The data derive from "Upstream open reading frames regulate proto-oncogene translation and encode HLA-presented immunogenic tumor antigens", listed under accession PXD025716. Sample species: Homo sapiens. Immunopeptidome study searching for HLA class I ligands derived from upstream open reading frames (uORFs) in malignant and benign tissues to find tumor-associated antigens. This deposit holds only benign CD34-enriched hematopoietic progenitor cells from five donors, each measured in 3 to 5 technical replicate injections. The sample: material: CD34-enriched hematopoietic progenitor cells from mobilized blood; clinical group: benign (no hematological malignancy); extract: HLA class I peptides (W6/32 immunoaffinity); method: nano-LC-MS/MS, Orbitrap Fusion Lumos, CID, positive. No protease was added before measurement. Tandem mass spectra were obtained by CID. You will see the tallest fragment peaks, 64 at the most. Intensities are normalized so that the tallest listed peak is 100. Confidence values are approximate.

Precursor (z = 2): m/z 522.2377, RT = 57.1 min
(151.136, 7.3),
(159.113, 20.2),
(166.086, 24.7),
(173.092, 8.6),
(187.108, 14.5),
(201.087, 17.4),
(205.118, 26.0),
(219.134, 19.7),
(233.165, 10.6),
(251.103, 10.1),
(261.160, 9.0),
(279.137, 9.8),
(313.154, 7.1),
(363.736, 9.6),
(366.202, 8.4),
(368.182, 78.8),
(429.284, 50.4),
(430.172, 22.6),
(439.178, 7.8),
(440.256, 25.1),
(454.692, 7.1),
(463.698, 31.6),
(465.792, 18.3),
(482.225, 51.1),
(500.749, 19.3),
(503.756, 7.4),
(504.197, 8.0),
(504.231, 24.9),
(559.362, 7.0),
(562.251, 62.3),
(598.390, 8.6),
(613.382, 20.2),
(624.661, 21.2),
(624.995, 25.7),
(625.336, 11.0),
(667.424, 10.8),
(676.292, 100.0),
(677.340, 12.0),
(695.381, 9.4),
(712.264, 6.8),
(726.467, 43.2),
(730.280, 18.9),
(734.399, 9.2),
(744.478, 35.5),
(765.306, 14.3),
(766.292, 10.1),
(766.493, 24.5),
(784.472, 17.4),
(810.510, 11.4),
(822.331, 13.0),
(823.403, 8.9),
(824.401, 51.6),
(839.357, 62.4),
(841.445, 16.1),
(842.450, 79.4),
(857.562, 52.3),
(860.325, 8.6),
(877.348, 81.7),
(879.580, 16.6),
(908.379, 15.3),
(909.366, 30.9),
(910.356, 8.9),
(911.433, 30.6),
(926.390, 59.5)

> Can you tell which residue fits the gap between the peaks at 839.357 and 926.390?
Spacing 87.033 -> serine (S), residue mass 87.032.

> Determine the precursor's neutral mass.
In daltons, 1042.461, from (m/z − 1.00728) × 2.

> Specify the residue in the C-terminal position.
Valine (V)

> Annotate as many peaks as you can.
187.11: y2-18, 205.12: y2, 233.17: a2, 261.16: b2, 368.18: y3, 482.23: y4, 562.25: b5, 676.29: b6, 765.31: y7-18, 766.29: y7-17, 822.33: b7-17, 839.36: b7, 908.38: b8-18, 909.37: b8-17, 926.39: b8

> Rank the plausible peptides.
- FIDDANYSV, probability 99%
Likely also present: SVLGKIWKL, 2+, precursor 522.33. Ions: 559.36: y4, 598.39: b6, 744.48: y6, 784.47: b7, 857.56: y7